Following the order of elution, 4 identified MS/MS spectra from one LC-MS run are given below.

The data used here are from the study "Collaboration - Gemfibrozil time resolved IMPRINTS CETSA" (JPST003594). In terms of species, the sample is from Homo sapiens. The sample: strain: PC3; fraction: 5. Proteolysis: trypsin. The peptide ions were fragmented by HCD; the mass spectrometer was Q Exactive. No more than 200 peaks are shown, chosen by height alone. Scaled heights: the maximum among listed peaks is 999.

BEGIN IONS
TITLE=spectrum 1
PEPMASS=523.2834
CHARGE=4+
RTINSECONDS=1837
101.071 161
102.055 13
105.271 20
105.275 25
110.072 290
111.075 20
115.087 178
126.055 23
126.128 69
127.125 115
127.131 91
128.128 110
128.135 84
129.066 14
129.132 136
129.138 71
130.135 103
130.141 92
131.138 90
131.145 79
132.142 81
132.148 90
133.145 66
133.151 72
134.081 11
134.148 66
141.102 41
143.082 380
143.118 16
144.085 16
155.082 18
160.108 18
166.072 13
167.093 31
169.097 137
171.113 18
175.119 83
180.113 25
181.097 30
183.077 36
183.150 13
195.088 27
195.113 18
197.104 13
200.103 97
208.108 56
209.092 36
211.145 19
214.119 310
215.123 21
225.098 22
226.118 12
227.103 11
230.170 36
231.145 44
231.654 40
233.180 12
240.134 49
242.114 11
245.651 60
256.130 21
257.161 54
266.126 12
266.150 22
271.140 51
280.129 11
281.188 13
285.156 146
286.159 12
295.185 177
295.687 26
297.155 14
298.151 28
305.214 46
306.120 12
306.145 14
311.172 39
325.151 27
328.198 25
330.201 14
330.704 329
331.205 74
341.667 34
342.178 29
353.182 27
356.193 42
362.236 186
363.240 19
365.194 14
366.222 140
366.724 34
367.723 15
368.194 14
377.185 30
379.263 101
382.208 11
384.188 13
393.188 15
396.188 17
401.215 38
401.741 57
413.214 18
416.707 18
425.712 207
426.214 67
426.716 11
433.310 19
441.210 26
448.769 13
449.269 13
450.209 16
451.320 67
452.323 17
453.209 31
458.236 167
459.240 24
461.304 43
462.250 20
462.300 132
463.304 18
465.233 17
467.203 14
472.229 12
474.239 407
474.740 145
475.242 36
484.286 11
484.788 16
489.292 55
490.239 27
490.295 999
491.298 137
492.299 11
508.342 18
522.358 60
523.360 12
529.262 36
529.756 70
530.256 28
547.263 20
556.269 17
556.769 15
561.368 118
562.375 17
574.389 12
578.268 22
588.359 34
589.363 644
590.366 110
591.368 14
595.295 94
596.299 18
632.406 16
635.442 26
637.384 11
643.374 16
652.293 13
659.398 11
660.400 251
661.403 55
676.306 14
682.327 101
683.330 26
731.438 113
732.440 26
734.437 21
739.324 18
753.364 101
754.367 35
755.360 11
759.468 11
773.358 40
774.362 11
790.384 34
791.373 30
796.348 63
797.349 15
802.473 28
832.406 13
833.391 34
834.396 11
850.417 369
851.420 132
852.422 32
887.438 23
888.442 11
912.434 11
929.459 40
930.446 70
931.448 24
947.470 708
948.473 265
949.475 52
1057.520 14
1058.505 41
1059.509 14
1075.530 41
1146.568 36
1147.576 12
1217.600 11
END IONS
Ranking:
#1 (tmtpro)-GQVAAAAAAQPPASHGPER | confident
Matched peaks:
101.071,Q immonium
102.055,E immonium
110.072,H immonium
111.075,H immonium isotope
115.087,int(AA-CO)
126.128,reporter
127.125,reporter
127.131,reporter
128.128,reporter
128.135,reporter
129.132,reporter
129.138,reporter
130.135,reporter
130.141,reporter
131.138,reporter
131.145,reporter
132.142,reporter
132.148,reporter
133.145,reporter
133.151,reporter
134.148,reporter
141.102,int(PA-CO)
143.082,int(AA)
143.118,int(VA-CO)
144.085,int(AA) isotope
155.082,int(GP)
167.093,int(HG-CO)
169.097,int(PA)
171.113,int(VA)
175.119,y1
195.088,int(HG)
195.113,int(PP)
197.104,int(SH-CO)
200.103,int(AQ)
209.092,int(PE-H2O)
214.119,int(AAA)
215.123,int(AAA) isotope
225.098,int(SH)
226.118,int(QP)
227.103,int(PE)
256.130,int(PAS)
266.150,int(PPA)
271.140,int(AAQ)
285.156,int(AAAA)
286.159,int(AAAA) isotope
297.155,int(AQP)
298.151,y5++
305.214,tag ion
341.667,y6++
342.178,int(AAAQ)
353.182,int(PPAS)
362.236,b1
363.240,b1 isotope
368.194,int(AAQP)
377.185,y7++
384.188,y3-NH3
393.188,int(PASH)
401.215,y3
416.707,y8-H2O++
425.712,y8++
426.214,y8++ isotope
426.716,y8++ 2nd isotope
441.210,y4-NH3
450.209,int(PASHG)
458.236,y4
459.240,y4 isotope
462.300,a2
463.304,a2 isotope
465.233,y9-H2O++
474.239,y9++
474.740,y9++ isotope
475.242,y9++ 2nd isotope
490.239,int(PPASH)
490.295,b2
491.298,b2 isotope
492.299,b2 2nd isotope
529.262,y10-H2O++
529.756,y10-NH3++
530.256,y10-NH3++ isotope
547.263,int(PPASHG)
561.368,a3
562.375,a3 isotope
578.268,y5-NH3
589.363,b3
590.366,b3 isotope
591.368,b3 2nd isotope
595.295,y5
596.299,y5 isotope
632.406,a4
643.374,b4-NH3
660.400,b4
661.403,b4 isotope
682.327,y6
683.330,y6 isotope
731.438,b5
732.440,b5 isotope
753.364,y7
754.367,y7 isotope
802.473,b6
832.406,y8-H2O
833.391,y8-NH3
834.396,y8-NH3 isotope
850.417,y8
851.420,y8 isotope
852.422,y8 2nd isotope
929.459,y9-H2O
930.446,y9-NH3
931.448,y9-NH3 isotope
947.470,y9
948.473,y9 isotope
949.475,y9 2nd isotope
1057.520,y10-H2O
1058.505,y10-NH3
1059.509,y10-NH3 isotope
1075.530,y10
1146.568,y11
1147.576,y11 isotope
1217.600,y12

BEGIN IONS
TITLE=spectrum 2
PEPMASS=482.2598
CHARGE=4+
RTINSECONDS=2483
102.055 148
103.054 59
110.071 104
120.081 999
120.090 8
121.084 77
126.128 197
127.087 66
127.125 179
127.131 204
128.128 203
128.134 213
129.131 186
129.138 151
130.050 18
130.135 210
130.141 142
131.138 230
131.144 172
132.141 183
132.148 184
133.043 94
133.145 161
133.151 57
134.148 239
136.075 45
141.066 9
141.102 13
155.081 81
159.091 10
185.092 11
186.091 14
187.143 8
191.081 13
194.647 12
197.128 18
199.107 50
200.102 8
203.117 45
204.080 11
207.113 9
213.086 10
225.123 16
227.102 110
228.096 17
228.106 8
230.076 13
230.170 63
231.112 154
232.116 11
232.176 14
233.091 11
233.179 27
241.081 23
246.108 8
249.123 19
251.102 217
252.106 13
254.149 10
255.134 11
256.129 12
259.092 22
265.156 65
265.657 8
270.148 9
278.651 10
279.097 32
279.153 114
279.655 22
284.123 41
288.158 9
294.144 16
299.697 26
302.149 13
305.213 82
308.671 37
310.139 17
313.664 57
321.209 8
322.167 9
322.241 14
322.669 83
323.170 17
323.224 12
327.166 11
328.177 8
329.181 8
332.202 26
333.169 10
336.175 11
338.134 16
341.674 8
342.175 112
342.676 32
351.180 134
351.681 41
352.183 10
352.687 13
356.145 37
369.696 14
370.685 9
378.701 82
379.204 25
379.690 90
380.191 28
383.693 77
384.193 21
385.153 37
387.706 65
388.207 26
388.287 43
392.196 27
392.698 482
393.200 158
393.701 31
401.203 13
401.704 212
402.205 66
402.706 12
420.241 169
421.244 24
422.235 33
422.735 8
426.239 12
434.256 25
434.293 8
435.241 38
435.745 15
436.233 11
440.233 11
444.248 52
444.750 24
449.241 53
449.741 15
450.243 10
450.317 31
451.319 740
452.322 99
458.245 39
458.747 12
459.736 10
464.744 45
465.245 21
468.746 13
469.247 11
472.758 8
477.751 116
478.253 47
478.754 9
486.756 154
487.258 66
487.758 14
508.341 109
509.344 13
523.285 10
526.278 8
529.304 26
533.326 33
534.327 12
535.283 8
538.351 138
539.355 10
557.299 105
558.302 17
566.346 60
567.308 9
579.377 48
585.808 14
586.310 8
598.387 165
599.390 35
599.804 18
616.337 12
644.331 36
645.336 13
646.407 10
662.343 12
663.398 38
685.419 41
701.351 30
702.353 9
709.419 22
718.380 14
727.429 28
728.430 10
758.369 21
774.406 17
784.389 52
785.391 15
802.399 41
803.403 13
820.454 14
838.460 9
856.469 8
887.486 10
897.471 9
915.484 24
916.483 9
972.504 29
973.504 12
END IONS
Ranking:
#1 (tmtpro)-DHSGTLGPEEFK(tmtpro) isolated at M+1 | fairly confident
Matched peaks:
102.055,E immonium
110.071,H immonium
120.081,F immonium
121.084,F immonium isotope
126.128,reporter
127.087,int(GP-CO)
127.125,reporter
127.131,reporter
128.128,reporter
128.134,reporter
129.131,reporter
129.138,reporter
130.135,reporter
130.141,reporter
131.138,reporter
131.144,reporter
132.141,reporter
132.148,reporter
133.145,reporter
133.151,reporter
134.148,reporter
155.081,int(GP)
199.107,int(PE-CO)
227.102,int(PE)
228.096,int(SGT-H2O)
228.106,int(PE) isotope
241.081,int(EE-H2O)
246.108,int(SGT)
259.092,int(EE)
270.148,b2-H2O++
279.153,b2++
279.655,b2++ isotope
284.123,int(GPE)
299.697,y2++
305.213,tag ion
313.664,b3-H2O++
322.669,b3++
323.170,b3++ isotope
329.181,int(GTLG)
338.134,int(PEE-H2O)
342.175,b4-H2O++
342.676,b4-H2O++ isotope
351.180,b4++
351.681,b4++ isotope
352.183,b4++ 2nd isotope
356.145,int(PEE)
392.698,b5-H2O++
393.200,b5-H2O++ isotope
393.701,b5-H2O++ 2nd isotope
401.704,b5++
402.205,b5++ isotope
402.706,b5++ 2nd isotope
420.241,b1
421.244,b1 isotope
434.293,y1-NH3
449.241,b6-H2O++
449.741,b6-H2O++ isotope
450.243,b6-H2O++ 2nd isotope
451.319,y1
452.322,y1 isotope
458.245,b6++
458.747,b6++ isotope
477.751,prec-NH3++++
486.756,b7++
487.258,b7++ isotope
487.758,b7++ 2nd isotope
526.278,b8-H2O++
529.304,a2
535.283,b8++
557.299,b2
558.302,b2 isotope
598.387,y2
599.390,y2 isotope
599.804,b9++
616.337,a3
644.331,b3
645.336,b3 isotope
701.351,b4
702.353,b4 isotope
709.419,y3-H2O
727.429,y3
728.430,y3 isotope
774.406,a5
784.389,b5-H2O
785.391,b5-H2O isotope
802.399,b5
803.403,b5 isotope
838.460,y4-H2O
856.469,y4
887.486,a6
897.471,b6-H2O
915.484,b6
916.483,b6 isotope
972.504,b7
973.504,b7 isotope

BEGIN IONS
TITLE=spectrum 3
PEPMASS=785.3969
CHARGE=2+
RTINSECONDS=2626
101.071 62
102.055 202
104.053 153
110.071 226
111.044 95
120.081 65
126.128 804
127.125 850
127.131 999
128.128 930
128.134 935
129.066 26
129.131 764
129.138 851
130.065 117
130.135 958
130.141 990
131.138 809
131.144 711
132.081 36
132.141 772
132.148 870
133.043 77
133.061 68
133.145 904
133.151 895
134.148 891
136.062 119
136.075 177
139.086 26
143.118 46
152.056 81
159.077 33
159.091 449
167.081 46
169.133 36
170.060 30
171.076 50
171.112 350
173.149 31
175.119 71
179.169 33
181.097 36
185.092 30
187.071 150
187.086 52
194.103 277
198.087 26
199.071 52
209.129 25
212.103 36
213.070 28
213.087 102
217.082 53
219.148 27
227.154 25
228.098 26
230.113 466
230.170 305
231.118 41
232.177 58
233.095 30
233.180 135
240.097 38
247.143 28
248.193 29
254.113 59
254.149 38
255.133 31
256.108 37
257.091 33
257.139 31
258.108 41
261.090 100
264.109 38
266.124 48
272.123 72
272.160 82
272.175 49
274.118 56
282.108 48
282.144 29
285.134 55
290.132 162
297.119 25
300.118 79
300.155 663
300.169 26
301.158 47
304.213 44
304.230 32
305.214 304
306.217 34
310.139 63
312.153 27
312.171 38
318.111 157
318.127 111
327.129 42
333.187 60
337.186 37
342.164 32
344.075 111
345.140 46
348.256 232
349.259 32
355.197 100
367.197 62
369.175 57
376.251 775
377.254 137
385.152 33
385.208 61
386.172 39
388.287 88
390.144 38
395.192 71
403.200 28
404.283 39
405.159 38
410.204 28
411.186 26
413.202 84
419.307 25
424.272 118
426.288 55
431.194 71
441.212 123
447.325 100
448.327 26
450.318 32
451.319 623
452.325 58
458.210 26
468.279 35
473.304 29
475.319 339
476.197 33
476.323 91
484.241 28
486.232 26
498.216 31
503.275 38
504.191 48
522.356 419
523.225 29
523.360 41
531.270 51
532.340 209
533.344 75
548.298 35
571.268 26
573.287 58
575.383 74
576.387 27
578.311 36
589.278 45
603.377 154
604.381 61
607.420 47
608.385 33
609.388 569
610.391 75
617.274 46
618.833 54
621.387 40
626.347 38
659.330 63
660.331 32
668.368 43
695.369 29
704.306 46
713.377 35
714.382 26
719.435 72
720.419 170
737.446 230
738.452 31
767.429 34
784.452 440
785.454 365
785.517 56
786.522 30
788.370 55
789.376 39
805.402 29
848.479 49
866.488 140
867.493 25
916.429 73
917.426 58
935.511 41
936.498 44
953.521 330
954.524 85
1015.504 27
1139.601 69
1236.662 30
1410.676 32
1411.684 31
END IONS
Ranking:
#1 LGEMWSEQSAK(tmtpro) | confident
Matched peaks:
101.071,Q immonium
102.055,E immonium
104.053,M immonium
126.128,reporter
127.125,reporter
127.131,reporter
128.128,reporter
128.134,reporter
129.131,reporter
129.138,reporter
130.135,reporter
130.141,reporter
131.138,reporter
131.144,reporter
132.141,reporter
132.148,reporter
133.145,reporter
133.151,reporter
134.148,reporter
143.118,a2
159.091,W immonium
171.112,b2
272.160,a3
282.144,b3-H2O
300.155,b3
301.158,b3 isotope
305.214,tag ion
306.217,tag ion isotope
318.111,int(GEM)
327.129,int(SEQ-H2O)
345.140,int(SEQ)
403.200,a4
405.159,int(MWS)
431.194,b4
451.319,y1
452.325,y1 isotope
504.191,int(GEMW)
522.356,y2
523.360,y2 isotope
589.278,a5
609.388,y3
610.391,y3 isotope
617.274,b5
704.306,b6
719.435,y4-H2O
720.419,y4-NH3
737.446,y4
738.452,y4 isotope
848.479,y5-H2O
866.488,y5
867.493,y5 isotope
935.511,y6-H2O
936.498,y6-NH3
953.521,y6
954.524,y6 isotope
1139.601,y7

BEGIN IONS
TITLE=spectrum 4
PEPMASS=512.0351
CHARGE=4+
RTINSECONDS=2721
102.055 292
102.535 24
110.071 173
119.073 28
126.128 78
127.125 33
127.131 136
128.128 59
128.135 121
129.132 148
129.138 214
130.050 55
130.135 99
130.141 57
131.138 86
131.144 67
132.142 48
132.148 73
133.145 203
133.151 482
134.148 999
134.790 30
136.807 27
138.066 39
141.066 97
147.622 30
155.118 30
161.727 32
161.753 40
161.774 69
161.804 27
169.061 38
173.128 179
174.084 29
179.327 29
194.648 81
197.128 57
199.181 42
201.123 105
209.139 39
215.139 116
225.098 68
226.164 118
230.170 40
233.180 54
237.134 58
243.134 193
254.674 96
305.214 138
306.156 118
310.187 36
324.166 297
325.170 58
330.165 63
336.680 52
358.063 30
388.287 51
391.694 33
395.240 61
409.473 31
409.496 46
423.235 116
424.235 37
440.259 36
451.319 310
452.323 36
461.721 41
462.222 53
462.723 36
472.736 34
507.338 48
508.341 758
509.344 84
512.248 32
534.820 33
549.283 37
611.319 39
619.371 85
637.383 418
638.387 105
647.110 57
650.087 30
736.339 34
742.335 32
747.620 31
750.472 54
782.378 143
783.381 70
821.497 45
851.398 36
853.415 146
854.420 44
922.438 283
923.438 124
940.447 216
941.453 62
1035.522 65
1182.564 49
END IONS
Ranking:
#1 VSHVSTGGGASLELLEGK(tmtpro) | confident
Matched peaks:
102.055,E immonium
110.071,H immonium
126.128,reporter
127.125,reporter
127.131,reporter
128.128,reporter
128.135,reporter
129.132,reporter
129.138,reporter
130.135,reporter
130.141,reporter
131.138,reporter
131.144,reporter
132.142,reporter
132.148,reporter
133.145,reporter
133.151,reporter
134.148,reporter
173.128,int(SL-CO)
201.123,int(SL)
209.139,int(HV-CO)
215.139,int(LE-CO)
225.098,int(SH)
226.164,y1++
237.134,int(HV)
243.134,int(LE)
254.674,y2++
305.214,tag ion
310.187,y3-H2O++
324.166,b3
325.170,b3 isotope
330.165,int(SLE)
391.694,b9++
395.240,a4
423.235,b4
424.235,b4 isotope
451.319,y1
452.323,y1 isotope
461.721,b11-H2O++
508.341,y2
509.344,y2 isotope
611.319,b6
619.371,y3-H2O
637.383,y3
638.387,y3 isotope
750.472,y4
782.378,b9
783.381,b9 isotope
853.415,b10
854.420,b10 isotope
922.438,b11-H2O
923.438,b11-H2O isotope
940.447,b11
941.453,b11 isotope
1035.522,b12-H2O
1182.564,b13